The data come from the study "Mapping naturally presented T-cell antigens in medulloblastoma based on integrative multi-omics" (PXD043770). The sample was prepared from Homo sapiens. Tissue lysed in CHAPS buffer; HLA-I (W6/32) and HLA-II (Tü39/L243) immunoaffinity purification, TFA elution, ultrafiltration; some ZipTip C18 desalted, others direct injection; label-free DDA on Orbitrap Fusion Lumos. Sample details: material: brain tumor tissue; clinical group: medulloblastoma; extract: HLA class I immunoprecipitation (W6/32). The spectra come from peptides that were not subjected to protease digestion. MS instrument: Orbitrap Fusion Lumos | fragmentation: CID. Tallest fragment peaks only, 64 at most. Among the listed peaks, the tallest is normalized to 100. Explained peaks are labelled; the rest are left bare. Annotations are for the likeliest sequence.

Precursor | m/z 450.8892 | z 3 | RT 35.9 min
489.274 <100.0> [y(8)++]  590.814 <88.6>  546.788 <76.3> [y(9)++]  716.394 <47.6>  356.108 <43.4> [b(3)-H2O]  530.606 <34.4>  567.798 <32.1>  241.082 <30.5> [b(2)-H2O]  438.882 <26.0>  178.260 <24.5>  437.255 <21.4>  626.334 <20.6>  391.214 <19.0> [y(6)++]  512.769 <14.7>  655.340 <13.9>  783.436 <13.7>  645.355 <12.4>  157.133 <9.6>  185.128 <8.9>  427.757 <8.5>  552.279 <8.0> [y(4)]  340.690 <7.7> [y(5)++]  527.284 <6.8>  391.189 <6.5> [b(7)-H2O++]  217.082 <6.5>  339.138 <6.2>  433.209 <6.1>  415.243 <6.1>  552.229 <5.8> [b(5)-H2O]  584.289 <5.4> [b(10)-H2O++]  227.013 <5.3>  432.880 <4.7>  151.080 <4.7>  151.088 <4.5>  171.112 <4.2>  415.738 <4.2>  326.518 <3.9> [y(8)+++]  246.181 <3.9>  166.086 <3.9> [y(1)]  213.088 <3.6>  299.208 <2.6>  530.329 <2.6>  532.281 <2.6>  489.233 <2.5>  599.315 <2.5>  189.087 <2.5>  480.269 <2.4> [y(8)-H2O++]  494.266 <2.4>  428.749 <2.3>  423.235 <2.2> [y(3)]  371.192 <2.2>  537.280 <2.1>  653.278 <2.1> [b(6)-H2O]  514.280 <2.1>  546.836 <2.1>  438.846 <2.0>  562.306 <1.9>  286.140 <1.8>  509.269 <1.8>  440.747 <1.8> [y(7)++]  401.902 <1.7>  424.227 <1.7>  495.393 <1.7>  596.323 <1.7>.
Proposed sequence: EEDPVTKERTF
Match probability: 0.99
Calculated mass: 1349.6463 Da; Share of listed intensity explained: 40%; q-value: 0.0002; From protein: Protein canopy homolog 1 (CNPY1, Q3B7I2); Protein positions: 7-17; Organism: Homo sapiens; Observed mass: 1349.646 Da
Probable co-eluting peptide: ALADGVQKV (2+, m/z 450.76): b(2) 185.128, y(2) 246.181, b(4) 371.192, b(6) 527.284, y(5) 530.329, y(6) 645.355, b(7) 655.340, y(7) 716.394, b(8) 783.436